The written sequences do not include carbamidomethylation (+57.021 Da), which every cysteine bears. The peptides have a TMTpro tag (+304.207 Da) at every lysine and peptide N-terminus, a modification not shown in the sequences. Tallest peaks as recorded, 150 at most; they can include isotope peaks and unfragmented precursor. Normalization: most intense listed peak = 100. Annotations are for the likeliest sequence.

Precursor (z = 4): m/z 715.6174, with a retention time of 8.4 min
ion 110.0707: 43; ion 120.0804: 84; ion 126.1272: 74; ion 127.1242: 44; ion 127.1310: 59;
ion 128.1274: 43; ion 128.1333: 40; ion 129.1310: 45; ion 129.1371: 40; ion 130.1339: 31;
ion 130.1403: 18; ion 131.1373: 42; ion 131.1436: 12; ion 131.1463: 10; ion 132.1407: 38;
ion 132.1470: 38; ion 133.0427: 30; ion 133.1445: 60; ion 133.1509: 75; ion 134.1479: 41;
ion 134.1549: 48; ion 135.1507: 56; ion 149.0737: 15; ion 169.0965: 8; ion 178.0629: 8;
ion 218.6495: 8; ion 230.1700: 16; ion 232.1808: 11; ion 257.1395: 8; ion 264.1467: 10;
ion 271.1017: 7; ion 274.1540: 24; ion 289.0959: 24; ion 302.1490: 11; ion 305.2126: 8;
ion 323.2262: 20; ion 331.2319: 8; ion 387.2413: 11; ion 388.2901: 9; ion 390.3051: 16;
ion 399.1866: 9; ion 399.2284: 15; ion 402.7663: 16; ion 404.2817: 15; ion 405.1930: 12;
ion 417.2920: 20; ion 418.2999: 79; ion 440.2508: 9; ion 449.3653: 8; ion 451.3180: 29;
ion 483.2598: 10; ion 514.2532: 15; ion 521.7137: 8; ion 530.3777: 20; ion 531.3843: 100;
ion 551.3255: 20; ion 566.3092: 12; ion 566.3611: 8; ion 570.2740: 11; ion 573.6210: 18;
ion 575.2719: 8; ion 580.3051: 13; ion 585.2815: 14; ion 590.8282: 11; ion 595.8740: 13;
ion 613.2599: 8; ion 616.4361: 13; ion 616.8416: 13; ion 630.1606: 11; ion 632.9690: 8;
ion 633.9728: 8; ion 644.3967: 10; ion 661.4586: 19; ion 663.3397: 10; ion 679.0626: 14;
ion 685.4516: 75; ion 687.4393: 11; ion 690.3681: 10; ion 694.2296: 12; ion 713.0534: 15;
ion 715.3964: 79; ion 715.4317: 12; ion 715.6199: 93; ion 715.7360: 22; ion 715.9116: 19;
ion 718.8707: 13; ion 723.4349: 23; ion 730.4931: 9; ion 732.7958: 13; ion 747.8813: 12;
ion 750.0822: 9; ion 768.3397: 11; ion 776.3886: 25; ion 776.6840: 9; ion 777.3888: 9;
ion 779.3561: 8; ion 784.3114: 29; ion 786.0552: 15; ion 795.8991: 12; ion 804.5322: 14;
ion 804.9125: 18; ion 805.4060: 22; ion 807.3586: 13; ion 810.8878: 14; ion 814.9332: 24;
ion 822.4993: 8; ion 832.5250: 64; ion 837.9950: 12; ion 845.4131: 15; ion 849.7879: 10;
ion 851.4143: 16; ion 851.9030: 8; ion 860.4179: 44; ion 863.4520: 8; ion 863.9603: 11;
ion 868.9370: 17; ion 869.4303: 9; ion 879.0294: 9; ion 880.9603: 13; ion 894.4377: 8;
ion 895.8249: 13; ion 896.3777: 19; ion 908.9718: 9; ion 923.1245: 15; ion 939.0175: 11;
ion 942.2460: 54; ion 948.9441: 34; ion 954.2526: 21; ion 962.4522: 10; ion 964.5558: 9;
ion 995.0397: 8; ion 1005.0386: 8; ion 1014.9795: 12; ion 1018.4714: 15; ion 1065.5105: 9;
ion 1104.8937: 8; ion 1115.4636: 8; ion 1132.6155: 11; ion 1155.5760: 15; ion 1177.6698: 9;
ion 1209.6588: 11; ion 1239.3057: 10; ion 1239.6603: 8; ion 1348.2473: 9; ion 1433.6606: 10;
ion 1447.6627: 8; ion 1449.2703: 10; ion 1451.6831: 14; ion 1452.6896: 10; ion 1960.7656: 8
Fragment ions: 451.3180: y1+, 723.4349: y5+, 566.3092: y8++, 616.8416: y9++, 690.3681: y10++, 747.8813: y11++, 776.3886: y12++, 804.9125: y13++, 868.9370: y14++, 948.9441: y15++, 632.9690: y15+++, 418.2999: b1+, 531.3843: b2+, 685.4516: b4+, 832.5250: b5+, 795.8991: y13-H2O++, 860.4179: y14-NH3++, 390.3051: a1+, 804.5322: a5+, 715.6199: precursor++++, 302.1490: internal PGF, 110.0707: imm. H, 120.0804: imm. F, 133.0427: imm. C(cam), 305.2126: whole tag, 126.1272: reporter ion, 127.1242: reporter ion, 127.1310: reporter ion, 128.1274: reporter ion, 128.1333: reporter ion, 129.1310: reporter ion, 129.1371: reporter ion, 130.1339: reporter ion, 130.1403: reporter ion, 131.1373: reporter ion, 131.1436: reporter ion, 131.1463: reporter ion, 132.1407: reporter ion, 132.1470: reporter ion, 133.1445: reporter ion, 133.1509: reporter ion, 134.1479: reporter ion, 134.1549: reporter ion, 135.1507: reporter ion
Proposed peptides:
1. IIPGFMCQGGDFTRHN[Deamidated]GTGGK (95%)
Mods: deamidation on N16
Molecular formula: C112[13C]14H197N31[15N]4O36S2
Theoretical neutral mass: 2858.4453 Da
Explained intensity: 55%
Bonds covered: 14 of 20
Protein: Peptidyl-prolyl cis-trans isomerase A (PPIA, P62937)
Residues: 56-76
Measured neutral mass: 2858.440 Da

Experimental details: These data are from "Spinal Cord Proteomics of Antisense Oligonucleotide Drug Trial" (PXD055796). In terms of species, the sample is from Homo sapiens. Recorded for this sample: run type: fraction series; material: spinal cord tissue; extract: high-pH reversed-phase peptide fraction; fraction: 25. The protease used was trypsin. Instrument = Orbitrap Astral; fragmentation = HCD.